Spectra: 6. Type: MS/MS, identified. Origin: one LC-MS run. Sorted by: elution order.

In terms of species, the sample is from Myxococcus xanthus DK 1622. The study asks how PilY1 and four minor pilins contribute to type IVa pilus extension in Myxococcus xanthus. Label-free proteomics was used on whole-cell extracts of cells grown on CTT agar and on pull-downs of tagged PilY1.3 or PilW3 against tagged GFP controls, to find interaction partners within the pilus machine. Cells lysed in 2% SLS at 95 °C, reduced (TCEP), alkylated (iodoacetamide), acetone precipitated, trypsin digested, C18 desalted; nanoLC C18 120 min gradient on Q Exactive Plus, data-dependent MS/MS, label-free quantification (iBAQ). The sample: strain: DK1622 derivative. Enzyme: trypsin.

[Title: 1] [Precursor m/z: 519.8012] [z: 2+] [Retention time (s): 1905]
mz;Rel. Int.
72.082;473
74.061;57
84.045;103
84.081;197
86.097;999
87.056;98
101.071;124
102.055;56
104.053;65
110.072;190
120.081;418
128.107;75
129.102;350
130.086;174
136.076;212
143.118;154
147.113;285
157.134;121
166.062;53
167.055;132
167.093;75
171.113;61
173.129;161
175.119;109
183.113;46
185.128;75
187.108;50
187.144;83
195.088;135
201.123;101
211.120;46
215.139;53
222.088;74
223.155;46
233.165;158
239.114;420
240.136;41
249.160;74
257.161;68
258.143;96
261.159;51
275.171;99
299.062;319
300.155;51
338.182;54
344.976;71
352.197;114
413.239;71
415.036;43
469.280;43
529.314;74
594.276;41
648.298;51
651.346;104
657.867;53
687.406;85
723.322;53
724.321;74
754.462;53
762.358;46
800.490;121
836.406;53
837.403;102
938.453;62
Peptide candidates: {"THILDAIQK": "confident"}
Assignments:
74.061 a1
84.045 imm Q-NH3
84.081 imm K-NH3
86.097 imm L/I
101.071 imm Q
110.072 imm H
129.102 y1-H2O
130.086 y1-NH3
147.113 y1
211.120 a2
239.114 b2
257.161 y2-H2O
258.143 y2-NH3
275.171 y2
300.155 internal-LDA
352.197 b3
413.239 internal-ILDA
469.280 y8++
651.346 b6
687.406 y6
800.490 y7

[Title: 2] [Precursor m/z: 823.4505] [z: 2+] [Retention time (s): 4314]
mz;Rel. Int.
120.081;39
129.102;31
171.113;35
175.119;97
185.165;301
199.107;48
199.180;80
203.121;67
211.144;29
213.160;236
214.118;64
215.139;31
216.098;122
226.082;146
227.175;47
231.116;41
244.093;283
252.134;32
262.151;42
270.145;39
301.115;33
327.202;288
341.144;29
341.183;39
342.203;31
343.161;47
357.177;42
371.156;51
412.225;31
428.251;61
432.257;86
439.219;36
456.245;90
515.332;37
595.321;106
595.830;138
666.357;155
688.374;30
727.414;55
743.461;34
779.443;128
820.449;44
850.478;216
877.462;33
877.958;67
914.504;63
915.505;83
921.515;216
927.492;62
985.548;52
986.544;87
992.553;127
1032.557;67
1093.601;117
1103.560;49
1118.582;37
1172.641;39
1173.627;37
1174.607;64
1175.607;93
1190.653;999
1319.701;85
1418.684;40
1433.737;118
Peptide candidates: {"LVNEPTAAALAYGLSR": "confident"}
Assignments:
171.113 internal-GL
175.119 y1
185.165 a2
199.107 internal-PT
213.160 b2
214.118 internal-VN
216.098 internal-NE-CO
226.082 internal-NE-H2O
244.093 internal-NE
252.134 internal-PTA-H2O
262.151 y2
270.145 internal-PTA
327.202 b3
341.144 internal-NEP
341.183 internal-PTAA
343.161 internal-VNE
428.251 a4
432.257 y4
439.219 b4-NH3
456.245 b4
595.321 y5
595.830 y12++
666.357 y6
779.443 y7
850.478 y8
921.515 y9
992.553 y10
1093.601 y11
1172.641 y12-H2O
1173.627 y12-NH3
1190.653 y12
1319.701 y13
1433.737 y14
Probable co-eluting peptide: LLDQGMAGDNIGALVR/2 at m/z 821.93, with b2 227.175, b3 342.203, y5 515.332, y9 914.504, y10 985.548

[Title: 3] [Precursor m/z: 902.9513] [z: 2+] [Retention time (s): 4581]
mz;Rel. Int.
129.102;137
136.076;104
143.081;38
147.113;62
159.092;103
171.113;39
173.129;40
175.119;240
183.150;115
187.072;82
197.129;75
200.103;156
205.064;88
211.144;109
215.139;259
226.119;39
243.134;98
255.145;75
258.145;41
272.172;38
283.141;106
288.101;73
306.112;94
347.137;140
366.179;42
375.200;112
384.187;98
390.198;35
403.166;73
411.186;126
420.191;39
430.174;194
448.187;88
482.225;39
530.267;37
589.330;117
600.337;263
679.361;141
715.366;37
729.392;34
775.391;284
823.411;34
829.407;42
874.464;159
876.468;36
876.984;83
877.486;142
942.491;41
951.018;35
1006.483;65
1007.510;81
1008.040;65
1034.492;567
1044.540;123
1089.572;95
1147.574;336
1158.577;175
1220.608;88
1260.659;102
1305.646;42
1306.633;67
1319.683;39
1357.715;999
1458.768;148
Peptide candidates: {"AAGM[+15.9949]TPIIC[+57.0215]VGETLAER": "confident"}
Assignments:
143.081 b2
175.119 y1
183.150 internal-PI-CO
187.072 internal-GE
197.129 internal-TL-H2O
200.103 b3
205.064 internal-GM[+15.9949]
211.144 internal-PI
215.139 internal-TL
283.141 b4-CH4SO
288.101 internal-GM[+15.9949]T-H2O
306.112 internal-GM[+15.9949]T
347.137 b4
375.200 y3
384.187 b5-CH4SO
403.166 internal-GM[+15.9949]TP
420.191 a5
430.174 b5-H2O
448.187 b5
589.330 y5
679.361 y12++
775.391 y7
874.464 y8
1034.492 y9
1147.574 y10
1260.659 y11
1357.715 y12
1458.768 y13
Probable co-eluting peptide: VASDLVTIIDDGTVSSGR/2 at m/z 902.97, with b2 171.113, b3 258.145, y10 1006.483, y12 1220.608, y13 1319.683

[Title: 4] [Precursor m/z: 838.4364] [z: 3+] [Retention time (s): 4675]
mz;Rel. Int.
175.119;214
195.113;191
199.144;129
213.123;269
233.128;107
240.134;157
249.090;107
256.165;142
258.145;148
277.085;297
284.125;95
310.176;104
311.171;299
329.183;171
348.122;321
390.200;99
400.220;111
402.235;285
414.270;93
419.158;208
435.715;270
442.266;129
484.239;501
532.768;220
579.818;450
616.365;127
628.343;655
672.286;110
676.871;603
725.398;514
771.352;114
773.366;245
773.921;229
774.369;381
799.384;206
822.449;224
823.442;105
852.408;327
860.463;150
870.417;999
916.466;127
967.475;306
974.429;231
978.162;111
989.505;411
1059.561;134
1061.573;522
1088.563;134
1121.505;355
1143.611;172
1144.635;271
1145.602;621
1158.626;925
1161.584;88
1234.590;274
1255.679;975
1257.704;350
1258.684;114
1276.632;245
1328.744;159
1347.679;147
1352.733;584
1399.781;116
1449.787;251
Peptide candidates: {"VVGLDGEEAPPPPPPPAQGITAFTR": "probable"}
Assignments:
175.119 y1
195.113 internal-PP
199.144 b2
256.165 b3
579.818 y11++
628.343 y12++
676.871 y13++
725.398 y14++
773.921 y15++
799.384 b8
822.449 y16++
852.408 b9-H2O
870.417 b9
967.475 b10
1061.573 y10
1158.626 y11
1161.584 b12
1255.679 y12
1352.733 y13
1449.787 y14
Probable co-eluting peptide: GLSAAMGVESPLFSGPR/2 at m/z 838.43, with b3 258.145, b4 329.183, b5 400.220, y8 860.463, y9 989.505, y11 1145.602, y12 1276.632, y13 1347.679

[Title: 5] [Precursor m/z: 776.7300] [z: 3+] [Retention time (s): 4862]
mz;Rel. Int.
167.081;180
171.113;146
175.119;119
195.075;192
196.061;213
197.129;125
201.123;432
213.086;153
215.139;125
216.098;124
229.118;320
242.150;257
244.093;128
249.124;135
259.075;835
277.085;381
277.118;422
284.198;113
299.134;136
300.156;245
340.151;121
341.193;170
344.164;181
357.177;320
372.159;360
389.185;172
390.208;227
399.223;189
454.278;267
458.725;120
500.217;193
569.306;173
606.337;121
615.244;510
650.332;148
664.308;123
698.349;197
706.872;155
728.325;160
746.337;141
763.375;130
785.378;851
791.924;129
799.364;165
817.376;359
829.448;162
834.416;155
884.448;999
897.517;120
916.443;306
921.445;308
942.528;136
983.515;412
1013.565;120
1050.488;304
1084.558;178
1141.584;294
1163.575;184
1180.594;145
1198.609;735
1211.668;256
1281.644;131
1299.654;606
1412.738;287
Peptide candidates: {"EM[+15.9949]LQDIAVLTGGTVVSEDLGHK": "confident"}
Assignments:
171.113 internal-AV
197.129 internal-LT-H2O
201.123 internal-TV
213.086 b2-CH4SO
215.139 internal-LT
216.098 internal-TGG
229.118 internal-DI
242.150 internal-LQ
244.093 internal-QD
259.075 b2-H2O
277.085 b2
284.198 internal-IAV
300.156 internal-DIA
341.193 y3
357.177 internal-LQD
372.159 b3-H2O
389.185 internal-M[+15.9949]LQ
399.223 internal-DIAV
454.278 y4
500.217 b4-H2O
569.306 y5
615.244 b5-H2O
650.332 y13++
698.349 y6
706.872 y14++
728.325 b6-H2O
746.337 b6
785.378 y7
791.924 y16++
799.364 b7-H2O
817.376 b7
884.448 y8
916.443 b8
983.515 y9
1084.558 y10
1141.584 y11
1180.594 y12-H2O
1198.609 y12
1281.644 y13-H2O
1299.654 y13
1412.738 y14

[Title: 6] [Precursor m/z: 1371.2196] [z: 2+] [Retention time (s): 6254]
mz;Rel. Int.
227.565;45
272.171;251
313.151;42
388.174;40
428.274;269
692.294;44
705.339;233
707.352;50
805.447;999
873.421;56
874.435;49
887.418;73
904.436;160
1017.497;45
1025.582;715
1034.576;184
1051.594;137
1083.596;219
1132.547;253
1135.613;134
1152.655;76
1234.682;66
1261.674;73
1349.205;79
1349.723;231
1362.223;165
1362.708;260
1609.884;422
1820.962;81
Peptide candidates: {"YGNIEDLVLDMQVVTPQGIVERPR": "probable"}
Assignments:
272.171 y2
428.274 y3
692.294 b6
805.447 y14++
887.418 b8-NH3
904.436 b8
1025.582 y18++
1034.576 y9-NH3
1051.594 y9
1132.547 b10
1135.613 y10-NH3
1152.655 y10
1234.682 y11-NH3
1362.223 parent-H2O++
1362.708 parent-NH3++
1609.884 y14
1820.962 y16-NH3